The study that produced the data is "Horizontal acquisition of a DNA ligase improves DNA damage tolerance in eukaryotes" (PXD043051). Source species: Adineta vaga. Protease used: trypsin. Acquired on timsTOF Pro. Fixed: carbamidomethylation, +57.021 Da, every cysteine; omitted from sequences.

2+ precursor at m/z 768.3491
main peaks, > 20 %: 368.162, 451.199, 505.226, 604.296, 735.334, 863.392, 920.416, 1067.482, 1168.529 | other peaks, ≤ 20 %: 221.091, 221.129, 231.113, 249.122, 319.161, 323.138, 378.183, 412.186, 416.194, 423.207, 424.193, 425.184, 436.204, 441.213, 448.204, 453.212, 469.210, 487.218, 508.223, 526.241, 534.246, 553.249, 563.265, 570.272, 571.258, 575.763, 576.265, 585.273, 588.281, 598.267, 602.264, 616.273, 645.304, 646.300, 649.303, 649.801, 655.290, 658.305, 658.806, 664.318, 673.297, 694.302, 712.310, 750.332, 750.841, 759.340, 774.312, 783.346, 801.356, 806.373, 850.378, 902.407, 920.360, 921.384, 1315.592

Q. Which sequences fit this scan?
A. GYFTFGGAMVGEGDK
How sure: 0.99

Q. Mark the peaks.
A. 221.091 b2 | 221.129 internal FT-CO | 231.113 internal FT-H2O | 249.122 internal FT | 319.161 y3 | 368.162 b3 | 412.186 internal YFT | 441.213 a4 | 448.204 y4 | 451.199 b4-H2O | 453.212 internal FTFG | 469.210 b4 | 487.218 y5-H2O | 505.226 y5 | 534.246 y11^2+ | 575.763 y12-H2O^2+ | 588.281 a5 | 598.267 b5-H2O | 604.296 y6 | 616.273 b5 | 645.304 a6 | 649.303 y13-H2O^2+ | 655.290 b6-H2O | 658.305 y13^2+ | 658.806 y13^2+ isotope | 673.297 b6 | 712.310 b7-H2O | 735.334 y7 | 759.340 prec-H2O^2+ | 783.346 b8-H2O | 801.356 b8 | 806.373 y8 | 863.392 y9 | 902.407 y10-H2O | 920.416 y10 | 1067.482 y11 | 1168.529 y12 | 1315.592 y13

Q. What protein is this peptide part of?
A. Uncharacterized protein (EDS130_LOCUS42558, A0A815T2S5, Adineta ricciae), residues 148 to 162 (shared; other genes: 3).